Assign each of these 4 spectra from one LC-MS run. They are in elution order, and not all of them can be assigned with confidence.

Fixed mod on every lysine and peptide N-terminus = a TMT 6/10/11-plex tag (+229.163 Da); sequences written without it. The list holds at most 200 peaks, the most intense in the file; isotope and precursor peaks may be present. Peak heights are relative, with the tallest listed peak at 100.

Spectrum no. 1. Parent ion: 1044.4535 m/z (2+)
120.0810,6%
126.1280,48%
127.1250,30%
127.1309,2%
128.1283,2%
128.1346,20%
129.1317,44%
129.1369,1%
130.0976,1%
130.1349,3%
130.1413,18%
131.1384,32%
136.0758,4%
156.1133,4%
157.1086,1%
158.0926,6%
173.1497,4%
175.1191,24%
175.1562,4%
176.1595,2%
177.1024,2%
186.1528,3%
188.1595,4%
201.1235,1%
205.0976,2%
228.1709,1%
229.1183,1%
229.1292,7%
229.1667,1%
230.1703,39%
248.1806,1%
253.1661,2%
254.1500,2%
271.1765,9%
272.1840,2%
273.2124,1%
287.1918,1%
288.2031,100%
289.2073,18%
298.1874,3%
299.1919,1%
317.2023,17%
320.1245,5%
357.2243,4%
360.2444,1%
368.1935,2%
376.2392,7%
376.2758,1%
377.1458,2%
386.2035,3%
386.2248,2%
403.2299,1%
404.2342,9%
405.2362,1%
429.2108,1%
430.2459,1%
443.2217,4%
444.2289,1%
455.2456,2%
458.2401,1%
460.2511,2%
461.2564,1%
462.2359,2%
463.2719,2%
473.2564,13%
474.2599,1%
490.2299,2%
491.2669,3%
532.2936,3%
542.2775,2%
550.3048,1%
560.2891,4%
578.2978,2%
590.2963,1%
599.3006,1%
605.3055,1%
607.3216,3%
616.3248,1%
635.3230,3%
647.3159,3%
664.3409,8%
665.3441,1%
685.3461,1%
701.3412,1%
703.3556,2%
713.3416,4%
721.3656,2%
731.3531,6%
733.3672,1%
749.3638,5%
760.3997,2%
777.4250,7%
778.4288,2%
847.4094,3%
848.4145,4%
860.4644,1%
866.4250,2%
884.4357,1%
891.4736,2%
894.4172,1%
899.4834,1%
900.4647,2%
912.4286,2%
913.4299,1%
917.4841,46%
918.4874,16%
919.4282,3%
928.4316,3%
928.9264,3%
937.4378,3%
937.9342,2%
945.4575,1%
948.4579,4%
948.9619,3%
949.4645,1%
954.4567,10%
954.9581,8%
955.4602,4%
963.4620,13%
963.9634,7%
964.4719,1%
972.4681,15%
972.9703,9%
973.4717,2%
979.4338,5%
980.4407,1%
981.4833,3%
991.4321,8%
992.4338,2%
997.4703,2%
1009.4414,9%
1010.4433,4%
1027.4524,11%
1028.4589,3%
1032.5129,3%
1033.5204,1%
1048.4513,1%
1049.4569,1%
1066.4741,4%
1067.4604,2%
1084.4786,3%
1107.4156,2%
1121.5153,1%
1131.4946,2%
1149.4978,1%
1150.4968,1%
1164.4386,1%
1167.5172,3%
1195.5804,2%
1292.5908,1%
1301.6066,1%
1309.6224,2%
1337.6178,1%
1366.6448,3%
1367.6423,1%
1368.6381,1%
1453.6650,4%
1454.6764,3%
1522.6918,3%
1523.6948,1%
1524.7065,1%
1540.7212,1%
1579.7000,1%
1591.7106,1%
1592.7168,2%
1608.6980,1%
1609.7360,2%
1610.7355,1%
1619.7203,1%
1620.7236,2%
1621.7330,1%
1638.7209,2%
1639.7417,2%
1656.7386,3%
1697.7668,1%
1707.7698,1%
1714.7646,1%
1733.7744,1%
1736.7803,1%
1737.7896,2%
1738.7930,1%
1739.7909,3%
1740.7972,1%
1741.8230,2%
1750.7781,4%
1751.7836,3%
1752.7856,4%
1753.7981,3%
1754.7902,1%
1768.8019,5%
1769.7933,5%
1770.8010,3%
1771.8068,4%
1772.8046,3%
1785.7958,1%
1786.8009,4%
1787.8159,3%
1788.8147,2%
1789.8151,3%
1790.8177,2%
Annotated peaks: [(175.1191, "y(1) +R"), (288.2031, "y(2) +L"), (403.2299, "y(3) +D"), (460.2511, "y(4) +G"), (607.3216, "y(5) +F"), (664.3409, "y(6) +G"), (777.4250, "y(7) +L"), (981.4833, "y(9) +GM(ox)"), (317.2023, "b(1) +S"), (404.2342, "b(2) +S"), (491.2669, "b(3) +S"), (578.2978, "b(4) +S"), (635.3230, "b(5) +G"), (749.3638, "b(6) +N"), (1107.4156, "b(8) +Y(ph)D"), (1164.4386, "b(9) +G"), (157.1086, "y(1)-H2O"), (158.0926, "y(1)-NH3"), (271.1765, "y(2)-NH3"), (386.2035, "y(3)-NH3"), (443.2217, "y(4)-NH3"), (590.2963, "y(5)-NH3"), (647.3159, "y(6)-NH3"), (760.3997, "y(7)-NH3"), (860.4644, "y(8)-CH4SO"), (917.4841, "y(9)-CH4SO"), (1032.5129, "y(10)-CH4SO"), (386.2248, "b(2)-H2O"), (473.2564, "b(3)-H2O"), (560.2891, "b(4)-H2O"), (731.3531, "b(6)-H2O"), (376.2392, "a(2)"), (463.2719, "a(3)"), (550.3048, "a(4)"), (721.3656, "a(6)"), (177.1024, "int(GF-CO)"), (201.1235, "int(DL-CO)"), (205.0976, "int(GF)"), (229.1183, "int(DL)"), (320.1245, "int(FGD)"), (377.1458, "int(GFGD)"), (120.0810, "Imm-F"), (136.0758, "Imm-Y"), (230.1703, "tag ion"), (126.1280, "reporter"), (127.1250, "reporter"), (127.1309, "reporter"), (128.1283, "reporter"), (128.1346, "reporter"), (129.1317, "reporter"), (129.1369, "reporter"), (130.1349, "reporter"), (130.1413, "reporter"), (131.1384, "reporter"), (289.2073, "y(2) isotope"), (405.2362, "b(2) isotope"), (444.2289, "y(4)-NH3 isotope"), (461.2564, "y(4) isotope"), (474.2599, "b(3)-H2O isotope"), (665.3441, "y(6) isotope"), (778.4288, "y(7) isotope"), (918.4874, "y(9)-CH4SO isotope"), (1033.5204, "y(10)-CH4SO isotope")]
Matches:
1. SSSSGNY(ph)DGM(ox)LGFGDLR: probable
Bond coverage: 15 of 16; Order taken from the database: Y7-D8

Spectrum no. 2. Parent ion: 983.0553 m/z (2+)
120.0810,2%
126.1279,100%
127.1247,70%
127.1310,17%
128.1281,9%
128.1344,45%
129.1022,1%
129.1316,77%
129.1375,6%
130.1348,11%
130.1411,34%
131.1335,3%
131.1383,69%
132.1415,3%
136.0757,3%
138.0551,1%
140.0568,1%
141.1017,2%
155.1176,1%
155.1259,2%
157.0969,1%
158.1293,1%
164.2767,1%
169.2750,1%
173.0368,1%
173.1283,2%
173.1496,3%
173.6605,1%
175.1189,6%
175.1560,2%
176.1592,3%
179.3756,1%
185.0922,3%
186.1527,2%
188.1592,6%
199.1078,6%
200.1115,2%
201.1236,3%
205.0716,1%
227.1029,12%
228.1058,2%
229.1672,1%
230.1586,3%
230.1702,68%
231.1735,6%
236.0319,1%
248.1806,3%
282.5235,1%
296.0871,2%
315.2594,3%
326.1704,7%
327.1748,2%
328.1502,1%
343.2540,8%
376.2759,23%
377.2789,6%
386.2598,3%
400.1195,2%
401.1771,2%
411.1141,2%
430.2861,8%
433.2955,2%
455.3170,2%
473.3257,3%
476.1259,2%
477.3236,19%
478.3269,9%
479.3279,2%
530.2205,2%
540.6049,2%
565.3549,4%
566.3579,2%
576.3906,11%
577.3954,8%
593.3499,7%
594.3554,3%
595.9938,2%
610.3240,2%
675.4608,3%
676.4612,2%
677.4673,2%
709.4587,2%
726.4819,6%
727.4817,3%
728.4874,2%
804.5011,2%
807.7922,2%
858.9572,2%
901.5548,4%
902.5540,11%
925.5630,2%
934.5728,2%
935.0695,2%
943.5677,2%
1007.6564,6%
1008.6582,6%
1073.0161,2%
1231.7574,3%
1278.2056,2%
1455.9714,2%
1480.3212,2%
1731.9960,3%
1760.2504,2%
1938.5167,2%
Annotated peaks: [(175.1189, "y(1) +R"), (726.4819, "y(4) +PKP"), (1007.6564, "y(7) +PAL"), (343.2540, "b(1) +L"), (430.2861, "b(2) +S"), (593.3499, "b(3) +Y"), (709.4587, "y(4)-NH3"), (315.2594, "a(1)"), (565.3549, "a(3)"), (136.0757, "Imm-Y"), (230.1702, "tag ion"), (126.1279, "reporter"), (127.1247, "reporter"), (127.1310, "reporter"), (128.1281, "reporter"), (128.1344, "reporter"), (129.1316, "reporter"), (129.1375, "reporter"), (130.1348, "reporter"), (130.1411, "reporter"), (131.1335, "reporter"), (131.1383, "reporter"), (132.1415, "reporter isotope"), (231.1735, "tag ion isotope"), (566.3579, "a(3) isotope"), (594.3554, "b(3) isotope"), (727.4817, "y(4) isotope"), (728.4874, "y(4) 2nd isotope"), (1008.6582, "y(7) isotope")]
Matches:
1. LSYPTS(ph)PALPKPR: likely
2. LSYPT(ph)SPALPKPR: unlikely
The site of the modification is ambiguous.

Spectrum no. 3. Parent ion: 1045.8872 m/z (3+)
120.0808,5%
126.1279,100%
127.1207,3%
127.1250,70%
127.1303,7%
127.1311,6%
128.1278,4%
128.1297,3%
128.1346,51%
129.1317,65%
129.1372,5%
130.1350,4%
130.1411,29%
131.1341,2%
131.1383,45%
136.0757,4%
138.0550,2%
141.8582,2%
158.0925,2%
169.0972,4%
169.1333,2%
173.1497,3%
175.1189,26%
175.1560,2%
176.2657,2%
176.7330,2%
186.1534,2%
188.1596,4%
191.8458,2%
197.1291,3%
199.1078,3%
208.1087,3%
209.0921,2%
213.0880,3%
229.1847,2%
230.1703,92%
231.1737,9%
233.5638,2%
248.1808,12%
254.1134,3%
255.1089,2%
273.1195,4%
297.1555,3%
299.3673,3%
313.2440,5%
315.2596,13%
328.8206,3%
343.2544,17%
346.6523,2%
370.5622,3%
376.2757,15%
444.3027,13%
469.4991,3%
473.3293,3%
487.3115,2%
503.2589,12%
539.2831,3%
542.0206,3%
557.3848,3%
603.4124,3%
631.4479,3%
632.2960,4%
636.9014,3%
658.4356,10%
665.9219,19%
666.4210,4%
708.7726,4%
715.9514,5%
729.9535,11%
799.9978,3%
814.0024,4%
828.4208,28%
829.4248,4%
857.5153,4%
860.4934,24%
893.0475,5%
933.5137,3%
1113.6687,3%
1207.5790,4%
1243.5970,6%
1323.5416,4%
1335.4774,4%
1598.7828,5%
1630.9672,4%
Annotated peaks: [(175.1189, "y(1) +R"), (503.2589, "y(4) +NVD"), (632.2960, "y(5) +E"), (828.4208, "y(7) +PV"), (343.2544, "b(1) +L"), (444.3027, "b(2) +T"), (557.3848, "b(3) +L"), (658.4356, "b(4) +T"), (860.4934, "b(6) +SD"), (665.9219, "b(8)++ +LK"), (729.9535, "b(9)++ +Q"), (814.0024, "b(11)++ +PA"), (857.5153, "b(12)++ +S"), (158.0925, "y(1)-NH3"), (273.1195, "y(2)-NH3"), (315.2596, "a(1)"), (169.0972, "int(PA)"), (169.1333, "int(VP-CO)"), (197.1291, "int(VP)"), (297.1555, "int(QPA)"), (539.2831, "int(PVENV)"), (230.1703, "tag ion"), (126.1279, "reporter"), (127.1207, "reporter"), (127.1250, "reporter"), (127.1303, "reporter"), (127.1311, "reporter"), (128.1278, "reporter"), (128.1297, "reporter"), (128.1346, "reporter"), (129.1317, "reporter"), (129.1372, "reporter"), (130.1350, "reporter"), (130.1411, "reporter"), (131.1341, "reporter"), (131.1383, "reporter"), (231.1737, "tag ion isotope"), (666.4210, "b(8)++ isotope"), (829.4248, "y(7) isotope")]
Matches:
1. LTLTSDLKQPASVPGSSS(ph)PVENVDR: likely
2. LTLTSDLKQPASVPGS(ph)SSPVENVDR: unlikely
3. LTLTSDLKQPASVPGSS(ph)SPVENVDR: unlikely
The site of the modification is ambiguous.

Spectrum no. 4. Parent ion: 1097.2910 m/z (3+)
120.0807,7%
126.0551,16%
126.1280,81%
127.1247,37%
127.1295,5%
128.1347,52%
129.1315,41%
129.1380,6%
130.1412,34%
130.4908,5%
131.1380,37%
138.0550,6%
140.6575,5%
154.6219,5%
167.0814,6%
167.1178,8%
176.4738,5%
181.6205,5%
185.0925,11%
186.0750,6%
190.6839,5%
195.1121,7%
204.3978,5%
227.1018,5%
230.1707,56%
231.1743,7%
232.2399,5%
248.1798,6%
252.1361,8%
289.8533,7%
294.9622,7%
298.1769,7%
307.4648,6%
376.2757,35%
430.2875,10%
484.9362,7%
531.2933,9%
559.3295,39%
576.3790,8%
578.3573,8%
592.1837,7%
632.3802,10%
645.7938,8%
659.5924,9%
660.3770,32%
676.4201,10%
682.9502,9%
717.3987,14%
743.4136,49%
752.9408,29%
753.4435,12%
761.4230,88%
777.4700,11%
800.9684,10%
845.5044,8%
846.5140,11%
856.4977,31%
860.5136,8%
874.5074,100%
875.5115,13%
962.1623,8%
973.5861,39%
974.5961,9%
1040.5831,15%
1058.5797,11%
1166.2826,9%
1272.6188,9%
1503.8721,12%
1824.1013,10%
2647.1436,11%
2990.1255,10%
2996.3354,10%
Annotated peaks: [(376.2757, "y(1) +K"), (676.4201, "y(4) +TAQ"), (777.4700, "y(5) +T"), (973.5861, "y(7) +PV"), (430.2875, "b(2) +SI"), (559.3295, "b(3) +E"), (660.3770, "b(4) +T"), (761.4230, "b(5) +T"), (874.5074, "b(6) +I"), (578.3573, "y(9)-H3PO4++"), (1503.8721, "y(13)-H3PO4"), (800.9684, "y(14)-H3PO4++"), (743.4136, "b(5)-H2O"), (856.4977, "b(6)-H2O"), (1040.5831, "b(8)-H2O"), (632.3802, "a(4)"), (846.5140, "a(6)"), (167.0814, "int(PS-H2O)"), (167.1178, "int(PP-CO)"), (185.0925, "int(PS)"), (195.1121, "int(PP)"), (252.1361, "int(PPG)"), (298.1769, "int(IPS)"), (230.1707, "tag ion"), (126.1280, "reporter"), (127.1247, "reporter"), (127.1295, "reporter"), (128.1347, "reporter"), (129.1315, "reporter"), (129.1380, "reporter"), (130.1412, "reporter"), (131.1380, "reporter"), (231.1743, "tag ion isotope"), (875.5115, "b(6) isotope"), (974.5961, "y(7) isotope")]
Matches:
1. SIETTIPSIILPPPPPGPLS(ph)PVTTAQK: confident
Bond coverage: 9 of 26; Order taken from the database: S1-I2, P7-S20, P21-V22, T24-Q26

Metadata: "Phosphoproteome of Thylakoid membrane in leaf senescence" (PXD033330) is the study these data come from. The biological material was derived from Arabidopsis thaliana. Experimental condition: material: leaf thylakoid membrane; extract: phosphopeptides (Fe3+-NTA IMAC enrichment); fraction: 03. Enzymatic digestion was performed using trypsin. Acquisition instrument: Q Exactive.